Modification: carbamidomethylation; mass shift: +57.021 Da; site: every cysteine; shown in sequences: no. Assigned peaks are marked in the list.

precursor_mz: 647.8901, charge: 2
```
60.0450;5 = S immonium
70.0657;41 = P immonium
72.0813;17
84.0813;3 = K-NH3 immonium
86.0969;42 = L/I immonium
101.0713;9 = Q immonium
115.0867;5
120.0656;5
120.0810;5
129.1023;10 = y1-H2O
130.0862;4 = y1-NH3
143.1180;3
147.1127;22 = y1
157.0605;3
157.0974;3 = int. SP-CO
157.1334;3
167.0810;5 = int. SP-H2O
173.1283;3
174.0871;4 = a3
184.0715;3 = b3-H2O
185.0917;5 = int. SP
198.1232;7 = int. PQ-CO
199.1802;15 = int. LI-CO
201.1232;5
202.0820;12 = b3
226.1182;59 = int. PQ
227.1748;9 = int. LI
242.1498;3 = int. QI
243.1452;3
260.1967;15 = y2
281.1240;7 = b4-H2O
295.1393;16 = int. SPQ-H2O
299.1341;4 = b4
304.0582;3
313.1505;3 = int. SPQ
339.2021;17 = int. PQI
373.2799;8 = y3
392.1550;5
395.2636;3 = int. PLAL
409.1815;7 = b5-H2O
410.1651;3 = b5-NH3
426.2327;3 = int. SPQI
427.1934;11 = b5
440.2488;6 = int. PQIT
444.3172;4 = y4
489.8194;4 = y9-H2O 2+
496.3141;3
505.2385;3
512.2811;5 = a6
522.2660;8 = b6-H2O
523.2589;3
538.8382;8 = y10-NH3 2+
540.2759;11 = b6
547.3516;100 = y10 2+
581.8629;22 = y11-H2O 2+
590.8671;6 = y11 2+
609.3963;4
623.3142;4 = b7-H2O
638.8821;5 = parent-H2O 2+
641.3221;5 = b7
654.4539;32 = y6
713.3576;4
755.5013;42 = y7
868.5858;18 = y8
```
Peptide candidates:
- GGSPQITPLALIK [firm, 99%]
PTMs: none
Precursor mass error: +0.0 ppm
Matched intensity: 89%
Cleavages seen: 10 of 12
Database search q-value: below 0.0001
Protein match: YbgI/family dinuclear metal center protein (CNAG_05614, J9W1Z9)
Observed mass: 1293.766 Da
Order not shown by the fragments: P8-L9

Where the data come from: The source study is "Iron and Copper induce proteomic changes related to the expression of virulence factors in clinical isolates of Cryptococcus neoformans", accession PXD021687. The sample was obtained from Cryptococcus neoformans VNI. Cells were broken by bead beating in lysis buffer and the cytoplasmic extract was cleaned on a concentrator gel. Proteins were reduced, alkylated and digested in-gel with trypsin. Label-free nanoLC-MS/MS was run on an EASY-nLC1000 with a Q Exactive HF. Protease: trypsin. The mass spectrometer was Q Exactive HF.